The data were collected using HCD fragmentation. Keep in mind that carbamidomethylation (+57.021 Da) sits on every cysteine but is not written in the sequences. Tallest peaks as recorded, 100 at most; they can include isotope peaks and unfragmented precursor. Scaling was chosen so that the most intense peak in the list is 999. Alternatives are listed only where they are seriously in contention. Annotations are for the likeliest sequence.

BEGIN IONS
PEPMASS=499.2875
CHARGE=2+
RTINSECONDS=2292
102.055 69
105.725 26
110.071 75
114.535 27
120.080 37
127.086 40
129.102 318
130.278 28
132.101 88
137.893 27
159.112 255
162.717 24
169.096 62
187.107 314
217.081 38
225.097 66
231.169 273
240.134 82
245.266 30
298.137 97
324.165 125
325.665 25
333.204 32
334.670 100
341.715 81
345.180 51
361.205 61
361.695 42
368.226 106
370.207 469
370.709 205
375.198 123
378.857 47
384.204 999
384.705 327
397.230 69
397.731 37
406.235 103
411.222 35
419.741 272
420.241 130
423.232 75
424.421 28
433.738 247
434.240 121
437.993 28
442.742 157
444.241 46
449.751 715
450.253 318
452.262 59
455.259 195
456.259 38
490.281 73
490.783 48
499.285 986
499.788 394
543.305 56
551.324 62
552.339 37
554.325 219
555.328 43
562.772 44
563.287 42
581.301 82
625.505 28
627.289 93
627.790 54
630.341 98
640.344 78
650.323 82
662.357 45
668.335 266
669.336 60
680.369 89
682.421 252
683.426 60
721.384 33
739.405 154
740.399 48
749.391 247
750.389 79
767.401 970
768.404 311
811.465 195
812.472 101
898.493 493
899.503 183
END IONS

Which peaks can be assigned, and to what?
132.101 = y1 +L, 231.169 = y2 +V, 368.226 = y3 +H, 455.259 = y4 +S, 554.325 = y5 +V, 682.421 = y6 +K, 341.715 = y6 2+, 811.465 = y7 +E, 406.235 = y7 2+, 898.493 = y8 +S, 449.751 = y8 2+, 187.107 = b2 +VS, 444.241 = b4 +EK, 543.305 = b5 +V, 630.341 = b6 +S, 767.401 = b7 +H, 384.204 = b7 2+, 433.738 = b8 2+ +V, 333.204 = y6-NH3 2+, 397.230 = y7-H2O 2+, 169.096 = b2-H2O, 298.137 = b3-H2O, 749.391 = b7-H2O, 375.198 = b7-H2O 2+, 159.112 = a2, 739.405 = a7, 490.281 = parent-H2O 2+, 499.285 = parent 2+, 217.081 = int SE, 225.097 = int SH, 324.165 = int VSH, 423.232 = int VSHV, 452.262 = int KVSH, 102.055 = E immonium, 110.071 = H immonium, 384.705 = b7 2+ isotope, 397.731 = y7-H2O 2+ isotope, 434.240 = b8 2+ isotope, 450.253 = y8 2+ isotope, 456.259 = y4 isotope, 490.783 = parent-H2O 2+ isotope, 499.788 = parent 2+ isotope, 555.328 = y5 isotope, 683.426 = y6 isotope, 750.389 = b7-H2O isotope, 768.404 = b7 isotope, 812.472 = y7 isotope, 899.503 = y8 isotope

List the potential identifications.
VSEKVSHVL
Confidence in the match: 99%

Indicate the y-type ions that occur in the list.
y1, y2, y3, y4, y5, y6, y7 and y8.